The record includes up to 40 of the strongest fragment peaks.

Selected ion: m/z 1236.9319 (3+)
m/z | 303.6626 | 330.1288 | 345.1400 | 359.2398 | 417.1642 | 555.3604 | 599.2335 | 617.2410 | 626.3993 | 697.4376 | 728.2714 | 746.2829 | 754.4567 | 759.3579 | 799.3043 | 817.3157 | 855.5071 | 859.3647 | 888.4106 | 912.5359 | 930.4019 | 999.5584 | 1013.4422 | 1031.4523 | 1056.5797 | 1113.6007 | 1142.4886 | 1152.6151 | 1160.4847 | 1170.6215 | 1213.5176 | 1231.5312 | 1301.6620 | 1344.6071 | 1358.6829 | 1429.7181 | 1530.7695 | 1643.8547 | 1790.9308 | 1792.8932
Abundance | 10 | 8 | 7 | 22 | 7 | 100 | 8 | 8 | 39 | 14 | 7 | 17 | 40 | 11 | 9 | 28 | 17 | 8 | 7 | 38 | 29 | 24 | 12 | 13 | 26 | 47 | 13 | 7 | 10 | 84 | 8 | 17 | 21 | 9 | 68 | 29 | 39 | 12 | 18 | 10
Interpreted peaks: 359.2398 = y3 +IAR; 555.3604 = y5 +PV; 626.3993 = y6 +A; 697.4376 = y7 +A; 754.4567 = y8 +G; 855.5071 = y9 +T; 999.5584 = y11 +SG; 1056.5797 = y12 +G; 1113.6007 = y13 +G; 1170.6215 = y14 +G; 1301.6620 = y15 +M; 1358.6829 = y16 +G; 1429.7181 = y17 +A; 1530.7695 = y18 +T; 1643.8547 = y19 +I; 1790.9308 = y20 +F; 617.2410 = b6; 746.2829 = b7 +E; 817.3157 = b8 +A; 930.4019 = b9 +L; 1031.4523 = b10 +T; 1160.4847 = b11 +E; 1231.5312 = b12 +A; 1344.6071 = b13 +L; 1152.6151 = y14-H2O; 599.2335 = b6-H2O; 728.2714 = b7-H2O; 799.3043 = b8-H2O; 1013.4422 = b10-H2O; 1142.4886 = b11-H2O; 1213.5176 = b12-H2O; 330.1288 = int. AEE; 345.1400 = int. TGAD; 417.1642 = int. AEES
Putative peptide: AAEESEEALTEALTGADMVFITAGMGGGSGTGAAPVIAR
Assignment confidence: 99%
Other candidates: none
Elemental formula: C156H254N42O58S2; Theoretical neutral mass: 3707.7659 Da; Intensity explained: 91%; Bonds covered: 24 of 38; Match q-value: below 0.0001; Order not shown by the fragments: A1-E6, T14-V19, S29-G30, P35-V36, I37-R39

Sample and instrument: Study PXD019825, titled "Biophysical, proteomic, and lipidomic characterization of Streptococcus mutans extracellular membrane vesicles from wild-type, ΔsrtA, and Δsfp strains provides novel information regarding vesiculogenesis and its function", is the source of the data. Derived from Streptococcus mutans serotype C. Experimental condition: material: cytoplasmic membrane; medium: Terleckyj defined medium; genotype: wild type. Proteolysis: trypsin. Mass spectrometer used: Q Exactive HF.